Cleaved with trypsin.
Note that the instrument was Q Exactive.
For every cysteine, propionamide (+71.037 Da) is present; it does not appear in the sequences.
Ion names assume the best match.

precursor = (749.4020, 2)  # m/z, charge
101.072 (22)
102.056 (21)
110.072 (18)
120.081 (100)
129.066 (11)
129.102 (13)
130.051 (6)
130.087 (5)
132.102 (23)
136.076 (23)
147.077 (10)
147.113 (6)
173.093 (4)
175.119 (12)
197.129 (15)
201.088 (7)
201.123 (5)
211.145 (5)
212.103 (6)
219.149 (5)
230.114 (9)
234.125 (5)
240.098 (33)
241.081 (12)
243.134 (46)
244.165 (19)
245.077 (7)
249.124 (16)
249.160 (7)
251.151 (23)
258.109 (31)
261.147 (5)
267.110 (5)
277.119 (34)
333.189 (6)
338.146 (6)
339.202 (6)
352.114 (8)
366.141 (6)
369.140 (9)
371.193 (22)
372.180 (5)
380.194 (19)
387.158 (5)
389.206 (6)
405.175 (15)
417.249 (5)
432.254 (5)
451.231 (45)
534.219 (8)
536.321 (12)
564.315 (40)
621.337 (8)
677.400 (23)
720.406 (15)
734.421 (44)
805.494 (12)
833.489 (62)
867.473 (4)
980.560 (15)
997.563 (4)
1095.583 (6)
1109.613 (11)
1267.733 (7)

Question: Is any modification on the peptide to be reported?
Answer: No, none.

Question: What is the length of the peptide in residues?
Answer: Peptide length = 13 residues.

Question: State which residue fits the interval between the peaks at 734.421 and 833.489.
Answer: The gap equals 99.068 and corresponds to valine (V), which has a residue mass of 99.068.

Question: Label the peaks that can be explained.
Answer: 120.081 F immonium, 833.489 b8, 243.134 y2-H2O, 451.231 b4, 734.421 b7, 564.315 b5, 277.119 internal FE, 240.098 internal EQ-H2O, 258.109 internal EQ, 251.151 b2, 677.400 b6, 132.102 y1, 101.072 Q immonium, 371.193 y3-H2O, 102.056 E immonium, 380.194 b3, 110.072 H immonium, 249.124 internal FE-CO, 980.560 b9, 405.175 internal FEQ, 805.494 a8, 536.321 a5, 230.114 internal EQ-CO, 534.219 internal FEQE, 201.088 internal EA, 389.206 y3, 339.202 b6 2+, 338.146 internal HEA, 372.180 y3-NH3, 267.110 internal HE, 417.249 b8 2+, 261.147 y2, 173.093 internal EA-CO

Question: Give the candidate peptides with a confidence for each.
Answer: LHEAILGVFEQEL
Est. probability: 99%